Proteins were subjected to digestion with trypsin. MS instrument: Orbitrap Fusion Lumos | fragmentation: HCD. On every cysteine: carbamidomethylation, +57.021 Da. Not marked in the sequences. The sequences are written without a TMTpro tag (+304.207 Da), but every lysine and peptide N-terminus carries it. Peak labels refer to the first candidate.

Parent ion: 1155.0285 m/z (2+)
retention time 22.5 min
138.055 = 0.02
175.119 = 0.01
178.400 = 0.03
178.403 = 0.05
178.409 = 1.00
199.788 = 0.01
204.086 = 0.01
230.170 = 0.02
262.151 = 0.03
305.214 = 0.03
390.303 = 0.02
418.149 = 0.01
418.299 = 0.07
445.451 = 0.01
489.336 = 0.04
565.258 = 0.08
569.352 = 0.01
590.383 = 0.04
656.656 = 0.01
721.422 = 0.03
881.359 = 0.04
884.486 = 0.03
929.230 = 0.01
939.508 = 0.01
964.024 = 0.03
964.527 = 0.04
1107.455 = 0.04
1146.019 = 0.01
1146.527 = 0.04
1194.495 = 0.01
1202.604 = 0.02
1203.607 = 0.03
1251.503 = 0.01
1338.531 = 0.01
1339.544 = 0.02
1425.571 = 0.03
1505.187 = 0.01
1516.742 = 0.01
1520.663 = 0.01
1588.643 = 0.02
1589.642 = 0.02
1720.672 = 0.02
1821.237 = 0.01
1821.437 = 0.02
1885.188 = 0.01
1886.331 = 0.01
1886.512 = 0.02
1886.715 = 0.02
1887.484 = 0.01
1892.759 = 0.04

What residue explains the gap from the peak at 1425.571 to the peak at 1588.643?
gap=163.072; residue=tyrosine (Y); residue mass=163.063

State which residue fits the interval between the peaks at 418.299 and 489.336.
Between the peaks lies a gap of 71.037, matching alanine (A), for which the residue mass is 71.037.

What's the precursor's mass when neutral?
The expression (m/z − 1.00728) × 2 evaluates to 2308.042 Da.

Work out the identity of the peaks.
y1: 175.119
y2: 262.151
cleaved tag: 305.214
a1: 390.303
b1: 418.299
b2: 489.336
y5: 565.258
b3: 590.383
b4: 721.422
y9: 881.359
b5: 884.486
y11: 1107.455
parent-H2O++: 1146.019
y12: 1194.495
b9: 1202.604
b9 isotope: 1203.607
y13: 1251.503
y14: 1338.531
y14 isotope: 1339.544
y15: 1425.571
y16: 1588.643
y16 isotope: 1589.642

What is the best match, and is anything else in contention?
LATMYSSGSPEGGSDSSESR [0.99]

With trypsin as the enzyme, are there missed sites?
There are none.